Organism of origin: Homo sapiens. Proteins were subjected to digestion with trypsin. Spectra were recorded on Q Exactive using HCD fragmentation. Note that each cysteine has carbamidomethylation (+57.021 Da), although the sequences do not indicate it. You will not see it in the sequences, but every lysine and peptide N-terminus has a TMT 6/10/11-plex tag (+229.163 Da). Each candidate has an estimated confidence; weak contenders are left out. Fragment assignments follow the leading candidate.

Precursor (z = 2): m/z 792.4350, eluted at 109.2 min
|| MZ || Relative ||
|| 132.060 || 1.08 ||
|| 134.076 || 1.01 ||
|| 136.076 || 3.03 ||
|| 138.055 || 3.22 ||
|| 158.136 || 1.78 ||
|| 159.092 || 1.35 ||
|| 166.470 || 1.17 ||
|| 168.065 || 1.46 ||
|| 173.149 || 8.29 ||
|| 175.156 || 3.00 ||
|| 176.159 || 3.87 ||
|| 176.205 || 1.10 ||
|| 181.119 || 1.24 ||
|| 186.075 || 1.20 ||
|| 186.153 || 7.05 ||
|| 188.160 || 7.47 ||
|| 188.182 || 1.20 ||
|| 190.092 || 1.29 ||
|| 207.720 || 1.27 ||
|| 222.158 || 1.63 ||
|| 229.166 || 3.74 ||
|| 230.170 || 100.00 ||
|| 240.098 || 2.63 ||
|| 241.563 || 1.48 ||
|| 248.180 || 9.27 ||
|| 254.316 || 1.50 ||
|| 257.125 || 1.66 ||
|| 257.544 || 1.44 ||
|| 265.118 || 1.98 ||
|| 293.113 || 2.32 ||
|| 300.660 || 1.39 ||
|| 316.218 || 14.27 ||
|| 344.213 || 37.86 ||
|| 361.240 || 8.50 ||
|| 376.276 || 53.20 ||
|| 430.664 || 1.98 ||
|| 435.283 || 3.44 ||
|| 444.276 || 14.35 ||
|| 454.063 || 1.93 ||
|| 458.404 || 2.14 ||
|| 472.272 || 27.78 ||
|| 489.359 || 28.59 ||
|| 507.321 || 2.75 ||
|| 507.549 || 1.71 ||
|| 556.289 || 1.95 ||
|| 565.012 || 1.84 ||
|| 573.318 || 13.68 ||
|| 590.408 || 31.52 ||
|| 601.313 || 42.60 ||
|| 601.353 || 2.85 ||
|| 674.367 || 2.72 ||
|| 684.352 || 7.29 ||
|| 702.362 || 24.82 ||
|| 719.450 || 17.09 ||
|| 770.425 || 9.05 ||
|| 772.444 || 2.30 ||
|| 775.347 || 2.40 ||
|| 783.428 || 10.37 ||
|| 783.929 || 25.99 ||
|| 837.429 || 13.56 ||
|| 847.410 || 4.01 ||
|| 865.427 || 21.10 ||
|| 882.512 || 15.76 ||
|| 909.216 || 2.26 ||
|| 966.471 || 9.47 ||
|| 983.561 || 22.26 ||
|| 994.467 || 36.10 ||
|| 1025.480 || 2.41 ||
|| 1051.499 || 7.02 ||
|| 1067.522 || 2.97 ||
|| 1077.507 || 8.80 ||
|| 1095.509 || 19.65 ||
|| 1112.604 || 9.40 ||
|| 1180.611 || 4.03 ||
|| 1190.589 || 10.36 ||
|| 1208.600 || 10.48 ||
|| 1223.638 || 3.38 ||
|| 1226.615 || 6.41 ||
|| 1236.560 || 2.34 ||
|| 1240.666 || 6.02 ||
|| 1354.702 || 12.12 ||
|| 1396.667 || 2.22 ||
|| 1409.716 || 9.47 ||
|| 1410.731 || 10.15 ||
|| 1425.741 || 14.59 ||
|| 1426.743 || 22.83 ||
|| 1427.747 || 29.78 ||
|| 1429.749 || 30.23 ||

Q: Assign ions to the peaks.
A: y1 (376.276); y2 (489.359); y3 (590.408); y4 (719.450); y5 (882.512); y6 (983.561); y7 (1112.604); y8 (1240.666); b1 (344.213); b2 (472.272); b3 (601.313); b4 (702.362); b5 (865.427); b6 (994.467); b7 (1095.509); b8 (1208.600); y8-NH3 (1223.638); b4-H2O (684.352); b5-H2O (847.410); b7-H2O (1077.507); b8-H2O (1190.589); a1 (316.218); a2 (444.276); a3 (573.318); a4 (674.367); a5 (837.429); a6 (966.471); a7 (1067.522); a8 (1180.611); precursor-H2O++ (783.428); precursor-NH3++ (783.929); int TY (265.118); int YE (293.113); imm(Y) (136.076); tag ion (230.170)

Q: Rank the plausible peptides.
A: NQETYETLK 99%

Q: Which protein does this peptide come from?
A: High affinity immunoglobulin epsilon receptor subunit gamma (FCER1G, P30273), residues 72 to 80.